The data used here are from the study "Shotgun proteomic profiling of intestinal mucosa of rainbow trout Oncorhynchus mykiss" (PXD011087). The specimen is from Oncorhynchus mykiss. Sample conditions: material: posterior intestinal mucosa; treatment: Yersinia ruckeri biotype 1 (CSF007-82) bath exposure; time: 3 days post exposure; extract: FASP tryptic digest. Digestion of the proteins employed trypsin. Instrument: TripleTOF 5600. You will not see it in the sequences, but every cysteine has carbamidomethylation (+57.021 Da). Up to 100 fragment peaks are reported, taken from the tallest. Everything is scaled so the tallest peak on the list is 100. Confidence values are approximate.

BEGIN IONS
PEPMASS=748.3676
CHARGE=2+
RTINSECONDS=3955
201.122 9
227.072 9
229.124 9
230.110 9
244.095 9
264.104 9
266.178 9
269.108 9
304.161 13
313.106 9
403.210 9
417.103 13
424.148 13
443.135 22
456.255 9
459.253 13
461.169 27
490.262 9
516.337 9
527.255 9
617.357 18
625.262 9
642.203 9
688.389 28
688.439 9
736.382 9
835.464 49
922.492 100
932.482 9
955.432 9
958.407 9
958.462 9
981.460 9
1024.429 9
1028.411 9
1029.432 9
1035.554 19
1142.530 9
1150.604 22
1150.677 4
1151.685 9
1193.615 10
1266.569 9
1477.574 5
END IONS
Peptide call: ESEDLSFATLVER
Match probability: 0.99
Modifications: none; Elemental formula: C64H102N16O25; Theoretical neutral mass: 1494.7202 Da; Explained intensity: 42%; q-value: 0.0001; Observed mass: 1494.721 Da; Residues whose order the peaks leave open: E1-E3, D4-L5, T9-V11, E12-R13
Peak identities: internal LS 201.122; y2 304.161; b4-H2O 443.135; y5 617.357; y6 688.389; y7 835.464; y8 922.492; y10 1150.604